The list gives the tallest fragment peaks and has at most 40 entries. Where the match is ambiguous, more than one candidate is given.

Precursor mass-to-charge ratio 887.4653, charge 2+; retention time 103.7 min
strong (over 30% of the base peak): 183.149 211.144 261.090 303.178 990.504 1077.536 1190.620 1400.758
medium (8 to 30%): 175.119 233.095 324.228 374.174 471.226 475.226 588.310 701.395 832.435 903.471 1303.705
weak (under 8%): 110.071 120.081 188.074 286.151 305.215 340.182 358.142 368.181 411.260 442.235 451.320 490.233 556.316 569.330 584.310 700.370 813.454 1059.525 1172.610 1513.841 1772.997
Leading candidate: MELPIISSAMLIGDQR
Certainty: 99%
Modified residues: none | Chemical formula: C76H132N20O24S2 | Intensity explained: 93% | Observed mass: 1772.916 Da
Matched peaks: y1 = 175.119; y2 = 303.178; y4 = 475.226; y5 = 588.310; y6 = 701.395; y7 = 832.435; y8 = 903.471; y9 = 990.504; y10 = 1077.536; y11 = 1190.620; y12 = 1303.705; y13 = 1400.758; y14 = 1513.841; b2 = 261.090; b3 = 374.174; b4 = 471.226; b5 = 584.310; y2-NH3 = 286.151; y10-H2O = 1059.525; y11-H2O = 1172.610; a2 = 233.095; a5 = 556.316; internal LP-CO = 183.149; internal LP = 211.144; internal LPI = 324.228; internal PIIS = 411.260; internal PIISSA = 569.330

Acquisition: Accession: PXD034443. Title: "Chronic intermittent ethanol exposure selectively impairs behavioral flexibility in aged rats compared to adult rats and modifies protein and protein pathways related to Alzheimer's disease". The analysed material came from Rattus norvegicus. The sample: material: hippocampus; time: young adult (8 weeks old at start); tmt mix: ethanol gavage and water gavage rats; fraction: 4. Digested with trypsin. The mass spectrometer used for acquisition was Q Exactive HF.